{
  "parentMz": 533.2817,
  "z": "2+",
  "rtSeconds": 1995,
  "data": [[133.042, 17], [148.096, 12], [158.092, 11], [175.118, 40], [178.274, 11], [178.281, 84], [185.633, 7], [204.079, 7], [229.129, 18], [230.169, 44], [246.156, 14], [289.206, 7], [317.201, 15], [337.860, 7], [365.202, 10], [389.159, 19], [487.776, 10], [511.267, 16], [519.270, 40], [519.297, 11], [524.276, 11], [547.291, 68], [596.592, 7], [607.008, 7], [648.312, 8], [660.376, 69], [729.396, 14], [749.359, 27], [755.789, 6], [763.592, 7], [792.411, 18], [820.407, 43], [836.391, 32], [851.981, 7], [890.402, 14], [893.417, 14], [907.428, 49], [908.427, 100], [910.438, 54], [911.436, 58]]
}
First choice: (+229.16)-STELC(+57.02)AR
Reliability: high, 99%
Theoretical neutral mass: 1064.5487 Da
Intensity explained: 47%
Bond coverage: 6 of 6
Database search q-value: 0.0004
Source protein: Phosphatidylcholine-sterol acyltransferase (SLC12A4, A0A8C0SJ23)
Residues the ladder does not order: none
Peaks accounted for: [(133.042, "imm(C(cam))"), (158.092, "y1-17"), (175.118, "y1"), (229.129, "y2-17"), (230.169, "cleaved tag"), (246.156, "y2"), (289.206, "a1"), (317.201, "b1"), (389.159, "y3-17"), (519.270, "y4"), (519.297, "a3"), (524.276, "prec-18^2"), (547.291, "b3"), (648.312, "y5"), (660.376, "b4"), (749.359, "y6"), (792.411, "a5"), (820.407, "b5")]

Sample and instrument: The study covers Canis lupus familiaris and Angiostrongylus vasorum. ProteoMiner enrichment, reduction/alkylation, TMT10plex N-terminal labelling, pooling, trypsin digestion, HPG-ALD polymer negative selection (TAILS), C18 cleanup; nanoLC C18 Orbitrap Fusion Lumos DDA, HCD, positive mode. Experimental condition: material: plasma (citrate); health: healthy; tmt channels: Angiostrongylus vasorum ESP-treated and PBS control, 5 dogs each; extract: post-polymer N-terminal peptides (TAILS). Digest: trypsin. Instrument = Orbitrap Fusion Lumos; fragmentation = HCD.